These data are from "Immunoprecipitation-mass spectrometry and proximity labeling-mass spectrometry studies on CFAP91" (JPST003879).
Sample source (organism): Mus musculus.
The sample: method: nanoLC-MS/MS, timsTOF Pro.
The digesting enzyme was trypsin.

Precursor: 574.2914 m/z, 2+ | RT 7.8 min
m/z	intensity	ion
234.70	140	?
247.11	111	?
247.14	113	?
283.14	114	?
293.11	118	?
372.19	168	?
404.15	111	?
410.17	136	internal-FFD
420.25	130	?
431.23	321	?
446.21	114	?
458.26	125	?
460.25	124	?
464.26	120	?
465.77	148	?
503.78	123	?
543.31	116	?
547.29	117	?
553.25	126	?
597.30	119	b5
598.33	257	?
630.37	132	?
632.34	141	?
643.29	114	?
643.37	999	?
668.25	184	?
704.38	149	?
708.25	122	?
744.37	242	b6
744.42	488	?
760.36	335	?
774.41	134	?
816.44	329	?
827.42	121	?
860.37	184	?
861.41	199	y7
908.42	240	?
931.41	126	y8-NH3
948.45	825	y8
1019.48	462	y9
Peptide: KASYFFDAAK
Conf.: very strong, 99%
Modified residues: none | Monoisotopic mass: 1146.5710 Da | Precursor error: -2.4 ppm | Share of listed intensity explained: 25% | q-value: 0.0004 | Measured neutral mass: 1146.568 Da